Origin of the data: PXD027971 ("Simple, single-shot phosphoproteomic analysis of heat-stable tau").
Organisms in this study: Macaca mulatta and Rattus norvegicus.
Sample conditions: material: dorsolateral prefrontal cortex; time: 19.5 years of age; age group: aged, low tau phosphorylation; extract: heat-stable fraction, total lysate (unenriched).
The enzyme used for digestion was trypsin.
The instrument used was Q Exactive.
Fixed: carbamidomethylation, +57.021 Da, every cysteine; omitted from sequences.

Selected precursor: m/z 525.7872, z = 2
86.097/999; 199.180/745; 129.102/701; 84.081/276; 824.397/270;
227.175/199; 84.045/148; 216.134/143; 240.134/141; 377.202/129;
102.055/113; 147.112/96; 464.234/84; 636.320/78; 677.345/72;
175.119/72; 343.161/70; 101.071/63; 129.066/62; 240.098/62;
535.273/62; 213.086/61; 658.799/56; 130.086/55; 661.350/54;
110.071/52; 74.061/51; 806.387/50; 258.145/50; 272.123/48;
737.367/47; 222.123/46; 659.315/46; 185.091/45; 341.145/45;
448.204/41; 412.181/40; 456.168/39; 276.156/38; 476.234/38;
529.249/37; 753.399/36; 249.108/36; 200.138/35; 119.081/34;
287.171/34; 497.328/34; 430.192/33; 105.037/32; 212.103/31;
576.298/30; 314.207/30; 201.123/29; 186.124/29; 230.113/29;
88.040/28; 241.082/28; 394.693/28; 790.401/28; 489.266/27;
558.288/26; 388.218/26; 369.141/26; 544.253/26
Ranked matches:
1) IISTTASKTE | 99%
Mods: none
Chemical formula: C44H79N11O18
Precursor error: -0.6 ppm
What each peak is: imm L/I (86.097); a2+ (199.180); imm K-NH3 (84.081); y8+ (824.397); b2+ (227.175); imm E-H2O (84.045); int SK (216.134); y3+ (377.202); imm E (102.055); y4+ (464.234); y6+ (636.320); y5+ (535.273); imm T (74.061); y8-H2O+ (806.387); y7+ (737.367); y2+ (249.108); int ASK (287.171); b3+ (314.207); int IS (201.123); int TASK (388.218)